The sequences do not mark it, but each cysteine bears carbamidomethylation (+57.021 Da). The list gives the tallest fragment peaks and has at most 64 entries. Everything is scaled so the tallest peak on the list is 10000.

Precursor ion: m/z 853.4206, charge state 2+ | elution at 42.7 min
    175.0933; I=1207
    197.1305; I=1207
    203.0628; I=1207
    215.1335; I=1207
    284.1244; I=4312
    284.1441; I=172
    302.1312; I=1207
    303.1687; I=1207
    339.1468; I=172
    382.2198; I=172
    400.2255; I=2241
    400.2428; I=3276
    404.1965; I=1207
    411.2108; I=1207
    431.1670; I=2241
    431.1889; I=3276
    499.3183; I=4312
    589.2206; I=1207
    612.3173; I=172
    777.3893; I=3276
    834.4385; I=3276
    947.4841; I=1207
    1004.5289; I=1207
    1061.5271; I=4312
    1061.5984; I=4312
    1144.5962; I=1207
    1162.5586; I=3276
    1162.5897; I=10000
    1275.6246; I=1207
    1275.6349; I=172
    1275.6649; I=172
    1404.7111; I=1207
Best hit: DSVEITGGLGYDVPAGR (99%)
PTMs: none
Backbone bonds with an ion: 12 of 16
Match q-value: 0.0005
Order not shown by the fragments: D1-S2, Y11-D12, A15-R17
Peak labels: {"1162.5897": "y12", "284.1244": "b3-H2O", "499.3183": "y5", "1061.5271": "y11", "777.3893": "y7", "834.4385": "y8", "400.2255": "y4", "431.1670": "b4", "197.1305": "internal VP", "203.0628": "b2", "215.1335": "internal IT", "302.1312": "b3", "303.1687": "y3", "947.4841": "y9", "1004.5289": "y10", "1144.5962": "y12-H2O", "1404.7111": "y14", "382.2198": "y4-H2O", "1275.6649": "y13"}

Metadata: Organism of origin: Vitis vinifera. The study optimises a vacuum-infiltration-centrifugation method to extract apoplastic fluid from grapevine leaves for simultaneous proteome and metabolome profiling. Two cultivars, Trincadeira and Regent, were sampled from clonal plants. Proteins were fractionated by 1D gel and digested in-gel. Sample conditions: material: leaf apoplastic fluid; extract: apoplastic proteins, methanol/ammonium acetate precipitated, in-gel trypsin digest. Digestion: trypsin. What were the spectra measured on? TripleTOF 6600.